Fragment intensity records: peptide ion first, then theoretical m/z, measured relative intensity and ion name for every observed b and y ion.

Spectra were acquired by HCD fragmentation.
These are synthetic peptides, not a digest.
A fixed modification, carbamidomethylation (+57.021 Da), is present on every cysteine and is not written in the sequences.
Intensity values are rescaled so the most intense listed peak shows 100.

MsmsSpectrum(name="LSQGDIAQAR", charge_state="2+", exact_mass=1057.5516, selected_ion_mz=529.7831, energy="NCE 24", mass=[175.12,201.12,246.16,329.18,374.21,386.20,429.73,445.25,473.24,501.23,558.34,614.31,673.36,685.35,730.38,813.41,858.44,945.47], abundance=[6,29,15,6,20,6,94,58,52,12,25,5,19,2,100,2,32,18], ann=["y1","b2","y2","b3","y3","b4","y8 2+","y4","y9 2+","b5","y5","b6","y6","b7","y7","b8","y8","y9"])

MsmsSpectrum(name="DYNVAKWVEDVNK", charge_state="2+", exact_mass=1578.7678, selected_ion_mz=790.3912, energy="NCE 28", mass=[147.11,261.16,279.10,360.22,393.14,475.25,492.21,563.25,604.29,651.35,703.36,732.88,877.42,889.44,976.49,1017.54,1088.57,1105.53,1187.64,1220.56,1319.63], abundance=[30,70,30,40,100,30,60,30,30,40,30,50,20,70,10,40,70,10,10,30,10], ann=["y1","y2","b2","y3","b3","y4","b4","b5","y5","y11 2+","y6","y12 2+","b7","y7","b8","y8","y9","b9","y10","b10","b11"])

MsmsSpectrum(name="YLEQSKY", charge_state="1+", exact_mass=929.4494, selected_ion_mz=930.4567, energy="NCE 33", mass=[277.15,310.18,397.21,406.20,525.27,534.26,621.29,654.31,767.39], abundance=[100,45,31,70,16,16,21,27,24], ann=["b2","y2","y3","b3","y4","b4","b5","y5","y6"])

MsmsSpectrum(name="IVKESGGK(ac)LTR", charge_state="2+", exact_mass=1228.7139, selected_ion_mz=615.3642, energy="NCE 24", mass=[175.12,213.16,276.17,341.25,470.30,509.29,557.33,558.82,614.35,616.38,673.40,760.43,889.47,1017.57], abundance=[4,7,1,4,11,100,4,18,1,2,9,27,34,23], ann=["y1","b2","y2","b3","b4","y9 2+","b5","y10 2+","b6","y5","y6","y7","y8","y9"])

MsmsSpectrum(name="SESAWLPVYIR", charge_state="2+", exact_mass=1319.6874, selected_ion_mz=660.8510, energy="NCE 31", mass=[175.12,217.08,288.20,304.11,324.20,375.15,451.27,550.33,561.23,647.39,674.31,760.47,946.55,1017.59,1104.62], abundance=[5,22,2,11,3,5,4,1,5,100,4,43,43,13,23], ann=["y1","b2","y2","b3","y5 2+","b4","y3","y4","b5","y5","b6","y6","y7","y8","y9"])

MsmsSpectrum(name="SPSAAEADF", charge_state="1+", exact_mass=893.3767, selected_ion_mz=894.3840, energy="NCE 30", mass=[185.09,272.12,343.16,414.20,543.24,614.28,729.30], abundance=[34,54,70,100,67,48,33], ann=["b2","b3","b4","b5","b6","b7","b8"])

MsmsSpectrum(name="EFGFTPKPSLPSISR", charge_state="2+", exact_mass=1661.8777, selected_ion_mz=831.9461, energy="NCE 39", mass=[175.12,262.15,277.12,334.14,375.24,428.75,462.27,481.21,492.80,541.32,559.32,672.40,759.44,856.49,984.58,1081.64,1182.68,1329.75,1386.77], abundance=[20,6,10,14,2,3,5,1,2,3,34,8,9,100,9,65,7,1,3], ann=["y1","y2","b2","b3","y3","y8 2+","y4","b4","y9 2+","y10 2+","y5","y6","y7","y8","y9","y10","y11","y12","y13"])

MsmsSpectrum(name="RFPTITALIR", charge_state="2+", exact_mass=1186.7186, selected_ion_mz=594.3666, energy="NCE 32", mass=[175.12,288.20,304.18,358.71,394.23,401.29,442.78,450.77,472.32,502.28,507.31,516.32,573.37,615.36,686.46,716.41,787.45,884.56,900.53,1013.61,1031.62], abundance=[100,5,24,5,6,3,18,6,3,4,3,4,15,6,10,8,39,90,51,42,66], ann=["y1","y2","b2","b6 2+","b7 2+","y3","y8 2+","b8 2+","y4","b4","b9 2+","y9 2+","y5","b5","y6","b6","b7","y8","b8","b9","y9"])

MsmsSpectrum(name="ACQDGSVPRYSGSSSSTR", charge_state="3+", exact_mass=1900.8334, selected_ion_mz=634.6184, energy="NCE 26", mass=[232.08,360.13,475.16,544.26,592.79,611.27,642.32,681.32,685.84,714.35,718.28,771.86,835.89,915.91], abundance=[28,4,4,1,34,17,8,2,8,32,1,53,100,1], ann=["b2","b3","b4","y10 2+","y11 2+","b11 2+","y12 2+","y7","y13 2+","y14 2+","b7","y15 2+","y16 2+","y17 2+"])

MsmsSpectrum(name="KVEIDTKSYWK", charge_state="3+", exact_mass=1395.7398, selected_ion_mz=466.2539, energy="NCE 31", mass=[147.11,228.17,333.19,356.19,357.21,406.72,464.23,470.30,496.26,520.77,583.29,585.32,625.82,634.83,711.38,812.43,927.46,1040.54], abundance=[65,6,22,10,8,100,6,6,8,14,86,51,4,33,12,8,12,8], ann=["y1","b2","y2","y5 2+","b3","y6 2+","y7 2+","b4","y3","y8 2+","y4","b5","b10 2+","y10 2+","y5","y6","y7","y8"])

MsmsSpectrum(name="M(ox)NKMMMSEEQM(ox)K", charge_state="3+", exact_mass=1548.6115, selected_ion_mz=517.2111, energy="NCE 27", mass=[147.11,261.11,262.09,294.15,326.63,384.17,390.18,392.15,422.21,435.67,449.69,521.22,551.25,644.77,652.26,680.29,701.80,767.32,783.30,898.36,1029.40], abundance=[16,5,3,10,14,16,8,5,10,7,6,36,46,3,69,34,6,100,15,24,4], ann=["y1","b4 2+","b2","y2","b5 2+","y6 2+","b3","b6 2+","y3","b7 2+","y7 2+","b4","y4","y10 2+","b5","y5","y11 2+","y6","b6","y7","y8"])

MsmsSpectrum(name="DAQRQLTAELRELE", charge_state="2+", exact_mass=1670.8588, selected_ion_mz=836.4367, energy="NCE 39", mass=[148.06,187.07,261.14,315.13,407.21,442.73,471.23,507.25,546.29,599.29,641.85,659.37,679.38,706.37,712.37,743.40,762.91,778.92,788.41,813.42,859.45,884.46,960.50,1013.50,1073.58,1126.59,1201.64], abundance=[17,22,16,11,6,5,32,7,12,11,29,83,5,22,13,4,7,100,13,20,24,24,46,59,32,9,28], ann=["y1","b2","y2","b3","b7 2+","b8 2+","b4","b9 2+","y4","b5","b11 2+","y5","y11 2+","b12 2+","b6","y12 2+","b13 2+","y13 2+","y6","b7","y7","b8","y8","b9","y9","b10","y10"])

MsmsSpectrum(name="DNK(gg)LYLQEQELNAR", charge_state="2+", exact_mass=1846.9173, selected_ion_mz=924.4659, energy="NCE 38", mass=[175.12,230.08,246.16,360.20,472.22,473.28,585.30,602.33,730.38,748.36,859.43,861.45,987.49,989.51,1100.57,1246.61,1263.63,1376.72], abundance=[19,8,12,16,41,24,10,12,33,5,33,3,50,4,71,8,100,40], ann=["y1","b2","y2","y3","b3","y4","b4","y5","y6","b5","y7","b6","y8","b7","y9","b9","y10","y11"])

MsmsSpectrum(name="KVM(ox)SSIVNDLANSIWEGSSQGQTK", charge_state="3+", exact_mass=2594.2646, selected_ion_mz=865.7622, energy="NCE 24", mass=[147.11,248.16,433.24,495.75,552.29,554.26,561.30,587.81,644.83,648.33,662.35,688.35,735.36,744.89,761.42,792.38,837.93,902.45,921.43,990.49,1103.58,1107.51,1174.61,1220.59,1307.62,1375.69,1421.67,1488.77], abundance=[11,16,16,11,11,16,11,11,11,16,11,42,16,5,16,74,16,5,47,21,16,100,16,16,5,11,5,11], ann=["y1","y2","y4","b9 2+","b10 2+","y10 2+","y5","b11 2+","b12 2+","y6","b6","b13 2+","y7","b14 2+","b7","y8","b15 2+","b16 2+","y9","b9","b10","y10","b11","y11","y12","b13","y13","b14"])